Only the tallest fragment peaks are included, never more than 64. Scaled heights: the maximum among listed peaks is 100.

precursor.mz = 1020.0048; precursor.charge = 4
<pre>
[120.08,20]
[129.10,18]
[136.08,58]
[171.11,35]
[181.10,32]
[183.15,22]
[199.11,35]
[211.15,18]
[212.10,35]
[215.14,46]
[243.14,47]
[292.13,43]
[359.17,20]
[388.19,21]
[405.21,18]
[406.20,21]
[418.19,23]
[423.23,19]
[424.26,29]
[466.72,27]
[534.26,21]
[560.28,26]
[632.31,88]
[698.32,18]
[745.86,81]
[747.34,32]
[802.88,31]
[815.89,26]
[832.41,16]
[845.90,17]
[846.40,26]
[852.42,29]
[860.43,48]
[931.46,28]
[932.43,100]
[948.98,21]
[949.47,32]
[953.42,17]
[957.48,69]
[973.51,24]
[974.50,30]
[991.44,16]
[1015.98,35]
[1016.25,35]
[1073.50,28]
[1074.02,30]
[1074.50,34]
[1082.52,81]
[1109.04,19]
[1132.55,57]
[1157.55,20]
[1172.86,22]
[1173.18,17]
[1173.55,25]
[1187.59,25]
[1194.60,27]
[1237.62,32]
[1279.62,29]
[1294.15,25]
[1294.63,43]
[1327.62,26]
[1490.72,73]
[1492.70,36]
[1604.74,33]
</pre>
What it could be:
* EIYQPW(+31.99)HTFKDNVGISTDPIVNPNFISPHNFMMR - very weak, 35%
Peak identities: imm. F (120.08), imm. Y (136.08), int GI (171.11), int PI-CO (183.15), int PI (211.15), int NP (212.10), a2 (215.14), b2 (243.14), int YQ (292.13), int PNF (359.17), b3-H2O (388.19), int IYQ (405.21), b3 (406.20), y6++ (418.19), int PIVN (424.26), y7++ (466.72), b4 (534.26), y5 (698.32), y12++ (745.86), y13++ (802.88), b13++ (845.90), b13++ isotope (846.40), y14++ (852.42), y7 (932.43), y16-NH3++ (948.98), y16++ (957.48), b17-H2O++ (1015.98), b18-H2O++ (1073.50), b18++ (1082.52), y19++ (1109.04), y9 (1132.55), b20++ (1187.59), y10 (1279.62), b22++ (1294.15), y12 (1490.72), y13 (1604.74)

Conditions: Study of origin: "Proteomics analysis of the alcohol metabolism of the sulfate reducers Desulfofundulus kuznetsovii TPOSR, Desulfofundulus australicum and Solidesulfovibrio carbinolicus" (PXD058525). Experimental condition: material: cells; genotype: wild type; treatment: electron donor: ethanol; dose: 20 mM; medium: sulfate basal medium with cobalt and vitamin B12; time: mid-exponential phase. Digestion protease: trypsin. Spectra were recorded on Orbitrap Exploris 480 using HCD fragmentation.